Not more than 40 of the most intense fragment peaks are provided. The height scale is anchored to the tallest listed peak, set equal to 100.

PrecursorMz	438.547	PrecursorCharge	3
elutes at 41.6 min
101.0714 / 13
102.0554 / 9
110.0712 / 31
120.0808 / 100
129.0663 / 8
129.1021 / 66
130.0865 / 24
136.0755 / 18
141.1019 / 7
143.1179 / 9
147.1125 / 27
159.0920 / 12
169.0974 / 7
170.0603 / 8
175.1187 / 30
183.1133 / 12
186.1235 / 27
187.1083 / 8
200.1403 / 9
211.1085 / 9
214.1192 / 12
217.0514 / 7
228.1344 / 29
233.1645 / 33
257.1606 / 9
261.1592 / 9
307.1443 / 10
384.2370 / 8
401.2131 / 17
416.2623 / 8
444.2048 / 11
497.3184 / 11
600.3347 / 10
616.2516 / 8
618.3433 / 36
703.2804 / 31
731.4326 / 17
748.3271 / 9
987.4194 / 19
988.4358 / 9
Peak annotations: 147.11 y1 | 307.14 y2 | 444.20 y3 | 616.25 y5 | 703.28 y6 | 987.42 y10 | 228.13 b2 | 129.10 y1-H2O | 130.09 y1-NH3 | 211.11 b2-NH3 | 200.14 a2 | 214.12 int VGG | 110.07 Imm-H
Ranking:
* INVGGGLSGDHC(+57.02)K (0.99)
Modified residues: carbamidomethylation on C12
Molecular formula: C53H88N18O19S
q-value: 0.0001
Protein: Complement component C8 alpha chain (C8A, P07357)
Order not shown by the fragments: I1-N2, G4-L7, G9-D10

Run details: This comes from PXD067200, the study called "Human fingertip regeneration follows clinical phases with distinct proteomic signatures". Sample organism: Homo sapiens. Sample details: material: wound fluid; clinical group: fingertip amputation wound; treatment: silicone finger cap. Digest: trypsin. The measurements were made on Q Exactive HF.